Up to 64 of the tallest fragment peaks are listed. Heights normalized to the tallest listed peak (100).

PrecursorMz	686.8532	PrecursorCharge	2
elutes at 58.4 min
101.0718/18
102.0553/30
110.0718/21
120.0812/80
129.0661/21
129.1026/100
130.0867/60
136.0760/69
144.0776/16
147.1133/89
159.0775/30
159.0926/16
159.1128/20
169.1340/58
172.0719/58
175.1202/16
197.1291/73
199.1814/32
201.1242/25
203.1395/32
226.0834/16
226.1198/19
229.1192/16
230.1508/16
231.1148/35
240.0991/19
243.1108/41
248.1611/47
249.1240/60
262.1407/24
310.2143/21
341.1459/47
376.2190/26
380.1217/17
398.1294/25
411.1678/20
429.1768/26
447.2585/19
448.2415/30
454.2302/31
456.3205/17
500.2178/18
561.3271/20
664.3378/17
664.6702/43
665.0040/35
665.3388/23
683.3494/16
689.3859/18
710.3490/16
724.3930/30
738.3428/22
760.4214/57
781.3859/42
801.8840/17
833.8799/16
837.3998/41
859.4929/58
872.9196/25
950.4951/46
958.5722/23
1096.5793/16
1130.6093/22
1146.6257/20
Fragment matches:
immonium E	102.0553
y1-H2O	129.1026
y1-NH3	130.0867
a2	144.0776
y1	147.1133
b2	172.0719
y2-NH3	201.1242
b3-NH3	226.0834
b3	243.1108
y4	376.2190
b5-NH3	398.1294
y5	447.2585
y7	689.3859
y8	760.4214
y9	859.4929
y12	1130.6093
Candidates, best first:
1) NGAGDVVAELASAAK [strong, 90%]
Mods: none; Formula: C57H97N17O22; Monoisotopic mass: 1371.6994 Da; Precursor error: -5.5 ppm; Share of listed intensity explained: 32%; Observed mass: 1371.692 Da; Stretches of unproven order: N1-G2, G4-V6, E9-L10, S12-A14

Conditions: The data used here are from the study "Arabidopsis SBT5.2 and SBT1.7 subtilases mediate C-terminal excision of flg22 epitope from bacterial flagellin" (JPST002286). Sample details: organism: Arabidopsis thaliana; strain: Columbia; material: submerged culture medium; genotype: wild type; medium: B5 liquid medium with 1% sucrose; extract: Lys-C/trypsin digest. For digestion, trypsin was used. Setup: Q Exactive, HCD.